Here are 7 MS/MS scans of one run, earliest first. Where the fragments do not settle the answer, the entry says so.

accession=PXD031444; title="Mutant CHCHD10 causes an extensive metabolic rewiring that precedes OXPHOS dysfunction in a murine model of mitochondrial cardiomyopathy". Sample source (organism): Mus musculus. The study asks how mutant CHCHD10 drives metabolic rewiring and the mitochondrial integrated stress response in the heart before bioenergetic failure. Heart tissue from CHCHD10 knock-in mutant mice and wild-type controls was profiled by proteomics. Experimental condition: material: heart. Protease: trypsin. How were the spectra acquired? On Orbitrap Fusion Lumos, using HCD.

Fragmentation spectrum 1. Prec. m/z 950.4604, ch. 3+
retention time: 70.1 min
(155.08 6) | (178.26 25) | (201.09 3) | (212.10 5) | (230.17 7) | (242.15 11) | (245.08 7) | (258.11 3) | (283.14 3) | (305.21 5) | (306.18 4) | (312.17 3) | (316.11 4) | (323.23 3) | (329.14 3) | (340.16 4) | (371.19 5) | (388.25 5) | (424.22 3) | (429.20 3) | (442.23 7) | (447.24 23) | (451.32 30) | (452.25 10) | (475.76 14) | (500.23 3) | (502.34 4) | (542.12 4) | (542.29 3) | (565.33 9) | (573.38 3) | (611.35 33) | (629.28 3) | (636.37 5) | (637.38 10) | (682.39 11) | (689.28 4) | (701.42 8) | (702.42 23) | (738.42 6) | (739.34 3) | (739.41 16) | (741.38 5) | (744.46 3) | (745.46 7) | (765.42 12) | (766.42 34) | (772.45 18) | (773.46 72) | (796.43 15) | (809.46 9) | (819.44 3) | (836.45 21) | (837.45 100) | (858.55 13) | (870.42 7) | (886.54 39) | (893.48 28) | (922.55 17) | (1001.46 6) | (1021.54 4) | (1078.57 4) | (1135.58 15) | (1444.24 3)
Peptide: LQEALDAEMLEDEAGVGGAGPGGAC(+57.02)K(+304.21)
Match probability: 99%
Competing matches: none found
Molecular formula: C112[13C]7H194N30[15N]2O44S2
Precursor error: +1.8 ppm
Assignments:
(155.08 6) "?" | (178.26 25) "?" | (201.09 3) "?" | (212.10 5) "int GPG" | (230.17 7) "?" | (242.15 11) "b2" | (245.08 7) "?" | (258.11 3) "int EAG" | (283.14 3) "int GAGP" | (305.21 5) "whole tag" | (306.18 4) "y2²⁺" | (312.17 3) "?" | (316.11 4) "int DAE" | (323.23 3) "?" | (329.14 3) "int QEA" | (340.16 4) "?" | (371.19 5) "b3" | (388.25 5) "?" | (424.22 3) "b4-H2O" | (429.20 3) "int EALD" | (442.23 7) "b4" | (447.24 23) "y6²⁺" | (451.32 30) "y1" | (452.25 10) "?" | (475.76 14) "y7²⁺" | (500.23 3) "?" | (502.34 4) "?" | (542.12 4) "?" | (542.29 3) "?" | (565.33 9) "?" | (573.38 3) "?" | (611.35 33) "y2" | (629.28 3) "?" | (636.37 5) "?" | (637.38 10) "?" | (682.39 11) "y3" | (689.28 4) "?" | (701.42 8) "?" | (702.42 23) "?" | (738.42 6) "?" | (739.34 3) "?" | (739.41 16) "y4" | (741.38 5) "b7" | (744.46 3) "?" | (745.46 7) "?" | (765.42 12) "?" | (766.42 34) "?" | (772.45 18) "?" | (773.46 72) "?" | (796.43 15) "y5" | (809.46 9) "?" | (819.44 3) "?" | (836.45 21) "?" | (837.45 100) "?" | (858.55 13) "?" | (870.42 7) "b8" | (886.54 39) "?" | (893.48 28) "y6" | (922.55 17) "?" | (1001.46 6) "b9" | (1021.54 4) "y8" | (1078.57 4) "y9" | (1135.58 15) "y10" | (1444.24 3) "?"

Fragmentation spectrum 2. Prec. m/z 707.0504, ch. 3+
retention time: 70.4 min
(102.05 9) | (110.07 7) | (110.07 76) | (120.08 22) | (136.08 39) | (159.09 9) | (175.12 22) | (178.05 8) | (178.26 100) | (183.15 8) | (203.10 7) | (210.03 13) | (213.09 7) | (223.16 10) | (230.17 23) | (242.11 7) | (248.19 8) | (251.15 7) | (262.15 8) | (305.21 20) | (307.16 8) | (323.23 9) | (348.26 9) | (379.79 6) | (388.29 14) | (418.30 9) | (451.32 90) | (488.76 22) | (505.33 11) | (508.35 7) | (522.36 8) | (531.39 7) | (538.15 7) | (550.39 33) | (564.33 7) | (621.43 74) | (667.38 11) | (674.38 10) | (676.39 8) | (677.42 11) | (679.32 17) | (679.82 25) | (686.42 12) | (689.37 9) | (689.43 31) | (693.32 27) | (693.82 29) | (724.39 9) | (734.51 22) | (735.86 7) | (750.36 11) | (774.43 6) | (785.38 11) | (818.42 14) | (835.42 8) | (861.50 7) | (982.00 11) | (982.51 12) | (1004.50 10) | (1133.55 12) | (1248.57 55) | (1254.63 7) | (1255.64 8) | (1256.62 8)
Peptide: (+304.21)-SLTN(-17.03)DWEDHLAVK(+304.21)
Match probability: 70%
Competing matches: none found
Assignments:
(102.05 9) "immonium E" | (110.07 7) "?" | (110.07 76) "immonium H" | (120.08 22) "?" | (136.08 39) "?" | (159.09 9) "immonium W" | (175.12 22) "?" | (178.05 8) "?" | (178.26 100) "?" | (183.15 8) "?" | (203.10 7) "?" | (210.03 13) "?" | (213.09 7) "?" | (223.16 10) "?" | (230.17 23) "?" | (242.11 7) "?" | (248.19 8) "?" | (251.15 7) "?" | (262.15 8) "?" | (305.21 20) "whole tag" | (307.16 8) "?" | (323.23 9) "?" | (348.26 9) "?" | (379.79 6) "?" | (388.29 14) "?" | (418.30 9) "?" | (451.32 90) "y1" | (488.76 22) "?" | (505.33 11) "b2" | (508.35 7) "?" | (522.36 8) "?" | (531.39 7) "?" | (538.15 7) "?" | (550.39 33) "y2" | (564.33 7) "?" | (621.43 74) "y3" | (667.38 11) "?" | (674.38 10) "?" | (676.39 8) "?" | (677.42 11) "?" | (679.32 17) "?" | (679.82 25) "?" | (686.42 12) "?" | (689.37 9) "?" | (689.43 31) "?" | (693.32 27) "b9²⁺" | (693.82 29) "b9²⁺ iso1" | (724.39 9) "?" | (734.51 22) "y4" | (735.86 7) "?" | (750.36 11) "?" | (774.43 6) "?" | (785.38 11) "b11²⁺" | (818.42 14) "b5" | (835.42 8) "?" | (861.50 7) "?" | (982.00 11) "?" | (982.51 12) "?" | (1004.50 10) "b6" | (1133.55 12) "b7" | (1248.57 55) "b8" | (1254.63 7) "?" | (1255.64 8) "?" | (1256.62 8) "?"

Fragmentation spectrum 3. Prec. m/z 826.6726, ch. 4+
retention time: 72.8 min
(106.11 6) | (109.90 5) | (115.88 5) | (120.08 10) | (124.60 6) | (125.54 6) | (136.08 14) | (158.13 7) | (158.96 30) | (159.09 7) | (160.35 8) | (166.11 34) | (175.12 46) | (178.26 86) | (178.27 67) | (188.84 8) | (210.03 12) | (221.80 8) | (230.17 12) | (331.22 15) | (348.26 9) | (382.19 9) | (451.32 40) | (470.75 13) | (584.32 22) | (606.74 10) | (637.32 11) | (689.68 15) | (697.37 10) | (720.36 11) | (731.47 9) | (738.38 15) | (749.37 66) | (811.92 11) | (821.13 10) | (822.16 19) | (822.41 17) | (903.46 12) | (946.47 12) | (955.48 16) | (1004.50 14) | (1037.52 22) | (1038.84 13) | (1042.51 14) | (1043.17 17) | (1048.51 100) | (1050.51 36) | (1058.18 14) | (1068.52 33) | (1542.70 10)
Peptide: (+304.21)-NSMTVVWDRPTVDGGSEINGYFLERR as its M+1 isotope
Match probability: 90%
Competing matches: none found
Molecular formula: C138[13C]7H225N39[15N]2O45S
From protein: Titin (Ttn, A2ASS6)
Assignments:
(106.11 6) "?" | (109.90 5) "?" | (115.88 5) "?" | (120.08 10) "immonium F" | (124.60 6) "?" | (125.54 6) "?" | (136.08 14) "immonium Y" | (158.13 7) "?" | (158.96 30) "?" | (159.09 7) "immonium W" | (160.35 8) "?" | (166.11 34) "y2²⁺" | (175.12 46) "y1" | (178.26 86) "?" | (178.27 67) "?" | (188.84 8) "?" | (210.03 12) "?" | (221.80 8) "?" | (230.17 12) "?" | (331.22 15) "y2" | (348.26 9) "?" | (382.19 9) "?" | (451.32 40) "?" | (470.75 13) "y7²⁺" | (584.32 22) "y9²⁺" | (606.74 10) "?" | (637.32 11) "b3" | (689.68 15) "?" | (697.37 10) "b9²⁺" | (720.36 11) "b4-H2O" | (731.47 9) "?" | (738.38 15) "b4" | (749.37 66) "y13²⁺" | (811.92 11) "?" | (821.13 10) "?" | (822.16 19) "prec-NH3⁴⁺" | (822.41 17) "prec-NH3⁴⁺ iso1" | (903.46 12) "b13²⁺" | (946.47 12) "y17-H2O²⁺" | (955.48 16) "y17²⁺" | (1004.50 14) "?" | (1037.52 22) "y8-NH3" | (1038.84 13) "?" | (1042.51 14) "?" | (1043.17 17) "?" | (1048.51 100) "?" | (1050.51 36) "?" | (1058.18 14) "?" | (1068.52 33) "b17²⁺" | (1542.70 10) "?"

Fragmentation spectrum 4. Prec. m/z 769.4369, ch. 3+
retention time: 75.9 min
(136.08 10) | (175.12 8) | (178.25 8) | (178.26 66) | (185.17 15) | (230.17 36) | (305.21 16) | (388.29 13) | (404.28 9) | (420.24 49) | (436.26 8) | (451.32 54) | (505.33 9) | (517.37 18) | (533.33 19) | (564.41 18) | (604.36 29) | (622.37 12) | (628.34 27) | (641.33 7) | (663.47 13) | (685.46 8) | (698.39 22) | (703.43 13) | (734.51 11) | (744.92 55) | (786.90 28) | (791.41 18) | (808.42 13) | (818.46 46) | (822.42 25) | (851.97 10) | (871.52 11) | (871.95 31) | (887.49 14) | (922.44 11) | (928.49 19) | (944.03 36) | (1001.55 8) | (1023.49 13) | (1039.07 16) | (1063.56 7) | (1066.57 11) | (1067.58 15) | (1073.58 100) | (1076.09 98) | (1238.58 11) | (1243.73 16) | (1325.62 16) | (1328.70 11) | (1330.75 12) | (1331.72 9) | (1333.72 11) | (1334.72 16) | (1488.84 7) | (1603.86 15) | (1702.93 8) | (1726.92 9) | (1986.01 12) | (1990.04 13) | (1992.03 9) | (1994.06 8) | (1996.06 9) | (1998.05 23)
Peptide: no peptide assigned

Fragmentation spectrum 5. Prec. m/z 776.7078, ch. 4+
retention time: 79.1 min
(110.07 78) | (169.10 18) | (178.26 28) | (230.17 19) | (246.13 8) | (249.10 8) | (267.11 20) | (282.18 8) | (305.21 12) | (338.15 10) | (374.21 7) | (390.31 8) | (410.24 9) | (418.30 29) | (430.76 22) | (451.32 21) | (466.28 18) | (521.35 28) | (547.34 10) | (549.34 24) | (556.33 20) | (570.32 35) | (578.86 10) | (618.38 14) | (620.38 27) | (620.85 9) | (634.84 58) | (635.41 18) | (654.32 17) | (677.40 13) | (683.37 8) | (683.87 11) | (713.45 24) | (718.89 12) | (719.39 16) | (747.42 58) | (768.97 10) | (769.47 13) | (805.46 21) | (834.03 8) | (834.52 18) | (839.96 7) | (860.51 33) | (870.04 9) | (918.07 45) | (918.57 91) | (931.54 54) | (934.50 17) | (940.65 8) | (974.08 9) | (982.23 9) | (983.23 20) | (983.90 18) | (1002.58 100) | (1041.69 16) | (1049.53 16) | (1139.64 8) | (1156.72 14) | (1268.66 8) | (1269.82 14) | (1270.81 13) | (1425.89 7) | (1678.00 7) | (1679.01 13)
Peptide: (+304.21)-LEAELAAHEPAIQGVLDTGK(+304.21)K(+304.21) as its M+1 isotope
Match probability: 90%
Competing matches: none found
Molecular formula: C120[13C]21H235N29[15N]6O41
From protein: Spectrin alpha chain, non-erythrocytic 1 (Sptan1, P16546)
Assignments:
(110.07 78) "immonium H" | (169.10 18) "int PA" | (178.26 28) "?" | (230.17 19) "?" | (246.13 8) "?" | (249.10 8) "int HE-H2O" | (267.11 20) "int HE" | (282.18 8) "int PAI" | (305.21 12) "whole tag" | (338.15 10) "int AHE" | (374.21 7) "?" | (390.31 8) "a1" | (410.24 9) "int PAIQ" | (418.30 29) "b1" | (430.76 22) "?" | (451.32 21) "y1" | (466.28 18) "?" | (521.35 28) "y4²⁺" | (547.34 10) "b2" | (549.34 24) "?" | (556.33 20) "?" | (570.32 35) "b8²⁺" | (578.86 10) "y5²⁺" | (618.38 14) "b3" | (620.38 27) "?" | (620.85 9) "?" | (634.84 58) "b9²⁺" | (635.41 18) "y6²⁺" | (654.32 17) "?" | (677.40 13) "?" | (683.37 8) "b10²⁺" | (683.87 11) "b10²⁺ iso1" | (713.45 24) "y8²⁺" | (718.89 12) "b11²⁺" | (719.39 16) "b11²⁺ iso1" | (747.42 58) "b4" | (768.97 10) "y9-NH3²⁺" | (769.47 13) "y9-NH3²⁺ iso1" | (805.46 21) "?" | (834.03 8) "y10²⁺" | (834.52 18) "y10²⁺ iso1" | (839.96 7) "?" | (860.51 33) "b5" | (870.04 9) "?" | (918.07 45) "y12²⁺" | (918.57 91) "y12²⁺ iso1" | (931.54 54) "b6" | (934.50 17) "?" | (940.65 8) "y3" | (974.08 9) "y13-NH3²⁺" | (982.23 9) "?" | (983.23 20) "?" | (983.90 18) "?" | (1002.58 100) "b7" | (1041.69 16) "y4" | (1049.53 16) "?" | (1139.64 8) "b8" | (1156.72 14) "y5" | (1268.66 8) "?" | (1269.82 14) "?" | (1270.81 13) "?" | (1425.89 7) "y8" | (1678.00 7) "?" | (1679.01 13) "?"

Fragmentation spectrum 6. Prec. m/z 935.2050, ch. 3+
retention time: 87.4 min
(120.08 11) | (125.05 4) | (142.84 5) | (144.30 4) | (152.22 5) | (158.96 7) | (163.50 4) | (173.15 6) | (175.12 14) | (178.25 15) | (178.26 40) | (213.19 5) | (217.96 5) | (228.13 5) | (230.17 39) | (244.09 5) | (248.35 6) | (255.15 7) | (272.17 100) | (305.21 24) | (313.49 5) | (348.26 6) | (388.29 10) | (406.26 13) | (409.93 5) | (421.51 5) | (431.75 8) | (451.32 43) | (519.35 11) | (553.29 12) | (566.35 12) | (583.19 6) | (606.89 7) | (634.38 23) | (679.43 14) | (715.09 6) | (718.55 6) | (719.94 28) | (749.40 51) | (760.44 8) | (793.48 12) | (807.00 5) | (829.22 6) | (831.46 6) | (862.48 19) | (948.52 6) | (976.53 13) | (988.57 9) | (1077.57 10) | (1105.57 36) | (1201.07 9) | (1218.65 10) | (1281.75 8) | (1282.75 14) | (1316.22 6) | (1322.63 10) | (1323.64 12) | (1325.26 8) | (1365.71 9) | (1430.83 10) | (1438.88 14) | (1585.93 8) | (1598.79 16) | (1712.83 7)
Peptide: (+304.21)-TIDDLNEIFPETK(+304.21)LDK(+304.21)
Match probability: 99%
Competing matches: none found
Molecular formula: C108[13C]21H210N22[15N]6O39
Precursor error: +3.4 ppm
From protein: ATP synthase peripheral stalk subunit d, mitochondrial (Atp5pd, Q9DCX2)
Assignments:
(120.08 11) "immonium F" | (125.05 4) "?" | (142.84 5) "?" | (144.30 4) "?" | (152.22 5) "?" | (158.96 7) "?" | (163.50 4) "?" | (173.15 6) "?" | (175.12 14) "?" | (178.25 15) "?" | (178.26 40) "?" | (213.19 5) "?" | (217.96 5) "?" | (228.13 5) "?" | (230.17 39) "?" | (244.09 5) "?" | (248.35 6) "?" | (255.15 7) "?" | (272.17 100) "?" | (305.21 24) "whole tag" | (313.49 5) "?" | (348.26 6) "?" | (388.29 10) "?" | (406.26 13) "b1" | (409.93 5) "?" | (421.51 5) "?" | (431.75 8) "?" | (451.32 43) "y1" | (519.35 11) "b2" | (553.29 12) "?" | (566.35 12) "y2" | (583.19 6) "?" | (606.89 7) "y5²⁺" | (634.38 23) "b3" | (679.43 14) "y3" | (715.09 6) "?" | (718.55 6) "?" | (719.94 28) "y7²⁺" | (749.40 51) "b4" | (760.44 8) "?" | (793.48 12) "y8²⁺" | (807.00 5) "?" | (829.22 6) "?" | (831.46 6) "?" | (862.48 19) "b5" | (948.52 6) "?" | (976.53 13) "b6" | (988.57 9) "int PETK(+304.21)LD" | (1077.57 10) "a7" | (1105.57 36) "b7" | (1201.07 9) "?" | (1218.65 10) "b8" | (1281.75 8) "?" | (1282.75 14) "?" | (1316.22 6) "?" | (1322.63 10) "?" | (1323.64 12) "?" | (1325.26 8) "?" | (1365.71 9) "b9" | (1430.83 10) "?" | (1438.88 14) "y7" | (1585.93 8) "?" | (1598.79 16) "?" | (1712.83 7) "?"

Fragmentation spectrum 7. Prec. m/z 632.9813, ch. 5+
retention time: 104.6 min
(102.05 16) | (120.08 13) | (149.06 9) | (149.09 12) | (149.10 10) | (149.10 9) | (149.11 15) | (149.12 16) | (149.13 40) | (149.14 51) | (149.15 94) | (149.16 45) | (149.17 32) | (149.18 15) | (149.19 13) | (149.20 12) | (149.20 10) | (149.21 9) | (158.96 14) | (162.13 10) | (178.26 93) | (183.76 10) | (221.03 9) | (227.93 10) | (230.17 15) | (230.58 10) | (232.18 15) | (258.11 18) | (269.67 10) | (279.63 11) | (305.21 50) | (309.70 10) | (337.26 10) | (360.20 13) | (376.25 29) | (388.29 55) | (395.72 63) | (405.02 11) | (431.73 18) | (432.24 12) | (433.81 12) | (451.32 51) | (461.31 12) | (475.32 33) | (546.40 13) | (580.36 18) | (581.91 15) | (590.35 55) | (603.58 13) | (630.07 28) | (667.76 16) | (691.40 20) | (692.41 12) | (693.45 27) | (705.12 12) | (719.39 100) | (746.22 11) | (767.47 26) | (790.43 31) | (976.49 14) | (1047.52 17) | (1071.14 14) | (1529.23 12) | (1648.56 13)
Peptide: (+304.21)-AVDEAADALLK(+304.21)AK(+304.21)EELEK(+304.21) as its M+1 isotope
Match probability: 99%
Competing matches: none found
Molecular formula: C116[13C]28H243N25[15N]8O43
From protein: MICOS complex subunit Mic60 (Immt, Q8CAQ8)
Assignments:
(102.05 16) "immonium E" | (120.08 13) "?" | (149.06 9) "?" | (149.09 12) "?" | (149.10 10) "?" | (149.10 9) "?" | (149.11 15) "?" | (149.12 16) "?" | (149.13 40) "?" | (149.14 51) "?" | (149.15 94) "?" | (149.16 45) "?" | (149.17 32) "?" | (149.18 15) "?" | (149.19 13) "?" | (149.20 12) "?" | (149.20 10) "?" | (149.21 9) "?" | (158.96 14) "?" | (162.13 10) "?" | (178.26 93) "?" | (183.76 10) "?" | (221.03 9) "?" | (227.93 10) "?" | (230.17 15) "?" | (230.58 10) "?" | (232.18 15) "?" | (258.11 18) "int AAD" | (269.67 10) "?" | (279.63 11) "?" | (305.21 50) "whole tag" | (309.70 10) "?" | (337.26 10) "?" | (360.20 13) "?" | (376.25 29) "b1" | (388.29 55) "?" | (395.72 63) "?" | (405.02 11) "?" | (431.73 18) "?" | (432.24 12) "?" | (433.81 12) "?" | (451.32 51) "y1" | (461.31 12) "?" | (475.32 33) "b2" | (546.40 13) "?" | (580.36 18) "y2" | (581.91 15) "?" | (590.35 55) "b3" | (603.58 13) "?" | (630.07 28) "?" | (667.76 16) "?" | (691.40 20) "a4" | (692.41 12) "y6²⁺" | (693.45 27) "y3" | (705.12 12) "y10³⁺" | (719.39 100) "b4" | (746.22 11) "?" | (767.47 26) "?" | (790.43 31) "b5" | (976.49 14) "b7" | (1047.52 17) "b8" | (1071.14 14) "?" | (1529.23 12) "?" | (1648.56 13) "?"